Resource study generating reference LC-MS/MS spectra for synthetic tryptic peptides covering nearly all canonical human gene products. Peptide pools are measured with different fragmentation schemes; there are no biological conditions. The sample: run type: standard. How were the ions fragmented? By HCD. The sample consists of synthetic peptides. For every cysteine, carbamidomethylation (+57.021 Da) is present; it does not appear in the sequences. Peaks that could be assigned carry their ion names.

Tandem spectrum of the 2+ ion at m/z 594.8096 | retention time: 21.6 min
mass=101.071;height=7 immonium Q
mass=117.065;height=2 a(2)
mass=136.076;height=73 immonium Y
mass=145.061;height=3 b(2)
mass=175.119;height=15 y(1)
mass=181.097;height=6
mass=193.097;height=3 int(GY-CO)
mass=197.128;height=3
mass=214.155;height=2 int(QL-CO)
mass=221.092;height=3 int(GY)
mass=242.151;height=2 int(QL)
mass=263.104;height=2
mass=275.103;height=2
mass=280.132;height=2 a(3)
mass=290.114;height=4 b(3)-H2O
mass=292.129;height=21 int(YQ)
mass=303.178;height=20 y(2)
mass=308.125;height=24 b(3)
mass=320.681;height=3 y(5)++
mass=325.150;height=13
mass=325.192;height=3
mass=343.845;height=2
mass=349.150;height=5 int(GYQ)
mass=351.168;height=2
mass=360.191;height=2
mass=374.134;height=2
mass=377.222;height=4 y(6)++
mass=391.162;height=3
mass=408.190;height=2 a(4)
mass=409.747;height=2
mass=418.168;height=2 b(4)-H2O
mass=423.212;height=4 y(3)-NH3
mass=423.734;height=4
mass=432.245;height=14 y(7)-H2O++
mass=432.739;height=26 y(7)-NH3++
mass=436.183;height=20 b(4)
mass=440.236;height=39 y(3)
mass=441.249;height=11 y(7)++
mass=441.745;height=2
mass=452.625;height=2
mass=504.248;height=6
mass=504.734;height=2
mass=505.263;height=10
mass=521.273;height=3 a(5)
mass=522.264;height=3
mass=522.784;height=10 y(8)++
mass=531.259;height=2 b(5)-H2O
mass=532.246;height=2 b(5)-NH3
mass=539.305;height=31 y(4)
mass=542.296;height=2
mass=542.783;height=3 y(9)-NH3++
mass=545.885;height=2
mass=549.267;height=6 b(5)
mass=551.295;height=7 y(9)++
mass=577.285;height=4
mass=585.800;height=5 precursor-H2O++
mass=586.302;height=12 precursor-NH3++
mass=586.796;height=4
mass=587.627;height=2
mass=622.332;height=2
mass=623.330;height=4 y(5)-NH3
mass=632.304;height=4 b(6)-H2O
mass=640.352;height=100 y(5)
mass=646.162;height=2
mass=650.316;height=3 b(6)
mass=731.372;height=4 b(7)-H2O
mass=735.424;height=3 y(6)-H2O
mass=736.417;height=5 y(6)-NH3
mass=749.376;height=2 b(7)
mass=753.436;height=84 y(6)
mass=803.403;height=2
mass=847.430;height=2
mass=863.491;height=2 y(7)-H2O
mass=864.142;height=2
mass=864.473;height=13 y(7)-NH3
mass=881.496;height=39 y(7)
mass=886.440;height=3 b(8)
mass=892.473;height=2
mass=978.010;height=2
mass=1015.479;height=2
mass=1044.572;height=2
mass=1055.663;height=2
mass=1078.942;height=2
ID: SGYQLTVHQR
Probability: 0.99
Modifications: none
Bonds covered: 9 of 9
Order not fixed by the main ion series: none